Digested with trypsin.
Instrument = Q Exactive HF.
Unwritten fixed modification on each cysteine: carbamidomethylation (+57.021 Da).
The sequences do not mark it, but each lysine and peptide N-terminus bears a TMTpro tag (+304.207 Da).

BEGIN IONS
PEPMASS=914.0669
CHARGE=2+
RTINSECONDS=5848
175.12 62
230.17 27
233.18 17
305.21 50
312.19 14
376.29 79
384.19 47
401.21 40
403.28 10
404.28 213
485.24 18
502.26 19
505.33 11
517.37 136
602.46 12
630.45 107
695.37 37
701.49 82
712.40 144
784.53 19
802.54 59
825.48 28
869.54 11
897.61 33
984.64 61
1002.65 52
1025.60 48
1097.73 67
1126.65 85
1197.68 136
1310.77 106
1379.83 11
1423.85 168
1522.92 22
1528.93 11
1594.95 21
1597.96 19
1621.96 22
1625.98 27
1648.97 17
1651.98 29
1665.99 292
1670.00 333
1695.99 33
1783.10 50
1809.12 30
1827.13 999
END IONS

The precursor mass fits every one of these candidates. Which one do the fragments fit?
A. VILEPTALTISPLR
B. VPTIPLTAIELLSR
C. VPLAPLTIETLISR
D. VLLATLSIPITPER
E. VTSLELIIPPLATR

Answer: D (VLLATLSIPITPER). A count of matched b and y ions gives 7 for A, 3 for B, 3 for C, 16 for D and 4 for E.

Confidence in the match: near certain
What each peak is:
1827.13	p
404.28	b1
1423.85	y13
712.40	y6
517.37	b2
1197.68	y11
630.45	b3
1310.77	y12
1126.65	y10
701.49	b4
376.29	a1
1097.73	b8-H2O
175.12	y1
984.64	b7-H2O
802.54	b5
1002.65	b7
305.21	tag ion
1025.60	y9
384.19	y3-NH3
401.21	y3
695.37	y6-NH3
897.61	b6-H2O
825.48	y7
784.53	b5-H2O
502.26	y4
485.24	y4-NH3
312.19	internal PIT
602.46	a3